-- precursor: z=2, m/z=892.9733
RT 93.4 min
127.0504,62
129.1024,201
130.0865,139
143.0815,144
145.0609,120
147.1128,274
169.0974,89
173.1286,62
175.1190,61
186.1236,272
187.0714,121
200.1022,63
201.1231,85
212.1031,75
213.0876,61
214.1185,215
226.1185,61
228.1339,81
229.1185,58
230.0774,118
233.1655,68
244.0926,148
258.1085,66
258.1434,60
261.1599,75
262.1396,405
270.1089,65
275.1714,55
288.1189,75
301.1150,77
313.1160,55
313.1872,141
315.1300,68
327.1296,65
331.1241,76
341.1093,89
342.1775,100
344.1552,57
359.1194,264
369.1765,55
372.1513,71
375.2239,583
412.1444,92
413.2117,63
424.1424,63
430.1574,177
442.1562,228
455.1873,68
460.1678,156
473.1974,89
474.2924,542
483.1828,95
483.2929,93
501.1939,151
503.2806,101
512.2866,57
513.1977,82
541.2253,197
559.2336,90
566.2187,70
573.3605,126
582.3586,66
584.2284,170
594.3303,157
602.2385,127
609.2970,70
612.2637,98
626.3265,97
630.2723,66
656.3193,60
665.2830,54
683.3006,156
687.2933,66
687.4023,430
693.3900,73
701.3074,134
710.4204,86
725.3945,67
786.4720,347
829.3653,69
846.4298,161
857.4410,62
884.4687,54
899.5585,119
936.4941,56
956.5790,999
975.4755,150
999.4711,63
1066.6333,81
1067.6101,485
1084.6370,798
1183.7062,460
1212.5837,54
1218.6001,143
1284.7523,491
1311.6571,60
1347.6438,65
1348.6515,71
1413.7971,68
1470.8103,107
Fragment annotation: 147.11 (y1); 262.14 (y2); 375.22 (y3); 474.29 (y4); 573.36 (y5); 687.40 (y6); 786.47 (y7); 899.56 (y8); 956.58 (y9); 1084.64 (y10); 1183.71 (y11); 1284.75 (y12); 1413.80 (y13); 1470.81 (y14); 143.08 (b2); 258.11 (b3); 315.13 (b4); 372.15 (b5); 501.19 (b6); 602.24 (b7); 701.31 (b8); 829.37 (b9); 999.47 (b11); 1212.58 (b13); 1311.66 (b14); 129.10 (y1-H2O); 130.09 (y1-NH3); 1066.63 (y10-H2O); 1067.61 (y10-NH3); 483.18 (b6-H2O); 584.23 (b7-H2O); 683.30 (b8-H2O); 344.16 (a5); 473.20 (a6); 173.13 (internal TV-CO); 186.12 (internal VN-CO); 187.07 (internal AN[Deamidated]); 201.12 (internal TV); 214.12 (internal VN); 228.13 (internal VQ); 229.12 (internal LD); 230.08 (internal N[Deamidated]GG); 244.09 (internal AN[Deamidated]G); 270.11 (internal GET-H2O); 288.12 (internal GET); 301.12 (internal AN[Deamidated]GG); 313.19 (internal VNV); 359.12 (internal N[Deamidated]GGE)
Potential peptides:
1. AAN[Deamidated]GGETVQGLVNVVLDK (98%)
PTMs: deamidation on N3 | Molecular formula: C76H129N21O28 | Theoretical neutral mass: 1783.9316 Da | Precursor error: +0.3 ppm | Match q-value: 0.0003 | Measured neutral mass: 1783.932 Da

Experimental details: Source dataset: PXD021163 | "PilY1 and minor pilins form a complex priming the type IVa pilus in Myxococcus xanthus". Taxonomy: Myxococcus xanthus DK 1622. Recorded for this sample: strain: DK1622 derivative. Enzyme: trypsin. Instrument of acquisition: Q Exactive.